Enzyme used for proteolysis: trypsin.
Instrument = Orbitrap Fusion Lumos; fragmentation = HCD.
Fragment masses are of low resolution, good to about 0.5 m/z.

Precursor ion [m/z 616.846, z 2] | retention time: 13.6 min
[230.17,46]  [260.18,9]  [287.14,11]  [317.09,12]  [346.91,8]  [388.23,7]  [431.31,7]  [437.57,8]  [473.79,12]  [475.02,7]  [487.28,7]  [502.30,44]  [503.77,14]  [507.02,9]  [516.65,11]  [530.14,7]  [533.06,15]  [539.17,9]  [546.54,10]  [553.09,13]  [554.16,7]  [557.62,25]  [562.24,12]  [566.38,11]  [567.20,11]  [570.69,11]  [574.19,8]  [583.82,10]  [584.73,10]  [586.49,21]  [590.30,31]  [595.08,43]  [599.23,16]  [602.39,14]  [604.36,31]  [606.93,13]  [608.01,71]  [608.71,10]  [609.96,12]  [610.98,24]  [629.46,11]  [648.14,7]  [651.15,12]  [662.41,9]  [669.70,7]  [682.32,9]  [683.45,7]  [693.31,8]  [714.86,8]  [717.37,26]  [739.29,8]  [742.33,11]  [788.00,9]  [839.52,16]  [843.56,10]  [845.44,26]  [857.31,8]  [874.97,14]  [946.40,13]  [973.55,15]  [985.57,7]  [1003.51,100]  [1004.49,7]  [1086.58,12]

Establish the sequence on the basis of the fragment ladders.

At charge 2+, a precursor m/z of 616.846 gives a neutral mass of 1231.677 Da.

For the y series, read from the C-terminus and start from water plus a proton (19.018):
y2 260.18: +241.16 = a mass that would fit K/Q + L/I
y3 317.09: +56.91 = G
y5 533.06: +215.97 = a mass that would fit D + T, or E + S
y6 604.36: +71.30 = A
y7 717.37: +113.01 = L/I
y8 845.44: +128.07 = K/Q
y9 946.40: +100.96 = T
y10 1003.51: +57.11 = G
Step from the final y ion to the whole peptide (MH+): 229.17 = a mass that would fit D + N, or K/Q + T

b ladder (N-terminus first), start = proton (1.007):
b2 230.17: +229.16 = a mass that would fit D + N, or K/Q + T
b3 287.14: +56.97 = G
b4 388.23: +101.09 = T
b6 629.46: +241.23 = a mass that would fit K/Q + L/I
b ion 973.55: +344.09 = a stretch of undetermined residues
b ion 1086.58: +113.03 = L/I
From the last b ion to the whole peptide (MH+ - H2O): 128.09 = K/Q

Together the steps give <gap 229.16>GT(K/Q)LA<gap 215.97>GL(K/Q), with each open stretch written as its mass. Each L may be isoleucine.

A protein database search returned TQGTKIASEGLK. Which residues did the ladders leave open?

TQ accounts for the 229.16 gap (calc. 229.106).
SE accounts for the 215.97 gap (calc. 216.075).
Its calculated mass is 1231.677 Da, and the precursor gives 1231.677.

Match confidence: 99%
Labelled peaks: 260.18 y_2 | 317.09 y_3 | 533.06 y_5 | 604.36 y_6 | 717.37 y_7 | 845.44 y_8 | 946.40 y_9 | 473.79 y_9 2+ | 1003.51 y_10 | 502.30 y_10 2+ | 566.38 y_11 2+ | 230.17 b_2 | 287.14 b_3 | 388.23 b_4 | 629.46 b_6 | 973.55 b_10 | 487.28 b_10 2+ | 1086.58 b_11 | 985.57 y_10-H2O | 682.32 b_7-H2O | 608.01 parent-H2O 2+ | 1004.49 y_10 isotope